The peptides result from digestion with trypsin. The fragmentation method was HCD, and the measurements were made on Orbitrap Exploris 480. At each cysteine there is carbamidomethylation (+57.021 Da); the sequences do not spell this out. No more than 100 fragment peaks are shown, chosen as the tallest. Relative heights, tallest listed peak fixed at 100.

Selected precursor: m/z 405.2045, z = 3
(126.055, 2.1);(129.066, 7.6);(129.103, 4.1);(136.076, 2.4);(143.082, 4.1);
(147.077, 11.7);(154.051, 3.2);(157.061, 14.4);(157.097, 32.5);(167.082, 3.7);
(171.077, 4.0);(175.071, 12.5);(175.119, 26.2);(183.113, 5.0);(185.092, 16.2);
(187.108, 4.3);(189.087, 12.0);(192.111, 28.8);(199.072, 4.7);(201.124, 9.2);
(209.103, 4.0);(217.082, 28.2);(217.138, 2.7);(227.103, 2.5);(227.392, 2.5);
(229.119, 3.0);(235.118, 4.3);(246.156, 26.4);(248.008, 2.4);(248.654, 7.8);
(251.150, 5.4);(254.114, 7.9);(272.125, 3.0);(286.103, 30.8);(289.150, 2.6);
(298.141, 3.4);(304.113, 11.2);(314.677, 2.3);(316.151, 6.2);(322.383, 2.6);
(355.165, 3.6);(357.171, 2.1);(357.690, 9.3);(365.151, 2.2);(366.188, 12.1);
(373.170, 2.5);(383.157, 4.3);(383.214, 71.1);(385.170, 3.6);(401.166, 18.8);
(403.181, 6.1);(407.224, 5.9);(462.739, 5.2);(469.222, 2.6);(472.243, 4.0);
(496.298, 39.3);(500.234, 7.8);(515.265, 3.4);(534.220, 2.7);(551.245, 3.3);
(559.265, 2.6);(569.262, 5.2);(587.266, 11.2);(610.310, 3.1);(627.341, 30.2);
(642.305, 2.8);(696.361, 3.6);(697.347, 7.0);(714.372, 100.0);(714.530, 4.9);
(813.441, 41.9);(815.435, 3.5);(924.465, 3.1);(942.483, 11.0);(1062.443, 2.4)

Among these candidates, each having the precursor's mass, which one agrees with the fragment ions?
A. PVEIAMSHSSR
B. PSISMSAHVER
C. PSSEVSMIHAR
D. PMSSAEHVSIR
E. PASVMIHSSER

Answer: C (PSSEVSMIHAR). b and y ions matched in the spectrum: 1 for A, 3 for B, 18 for C, 1 for D and 1 for E.

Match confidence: 0.99
Peak assignments:
175.119 → y1
246.156 → y2
383.214 → y3
192.111 → y3++
496.298 → y4
248.654 → y4++
627.341 → y5
714.372 → y6
357.690 → y6++
813.441 → y7
407.224 → y7++
942.483 → y8
515.265 → y9++
185.092 → b2
272.125 → b3
401.166 → b4
500.234 → b5
587.266 → b6
366.188 → y3-NH3
610.310 → y5-NH3
696.361 → y6-H2O
697.347 → y6-NH3
924.465 → y8-H2O
462.739 → y8-H2O++
167.082 → b2-H2O
254.114 → b3-H2O
383.157 → b4-H2O
569.262 → b6-H2O
157.097 → a2
373.170 → a4
472.243 → a5
147.077 → internal-SS-CO
157.061 → internal-SS-H2O
175.071 → internal-SS
187.108 → internal-VS
189.087 → internal-SE-CO
199.072 → internal-SE-H2O
201.124 → internal-EV-CO
209.103 → internal-HA
217.082 → internal-SE
229.119 → internal-EV
251.150 → internal-IH
286.103 → internal-SSE-H2O
298.141 → internal-SEV-H2O
304.113 → internal-SSE
316.151 → internal-SEV
403.181 → internal-SSEV
469.222 → internal-SMIH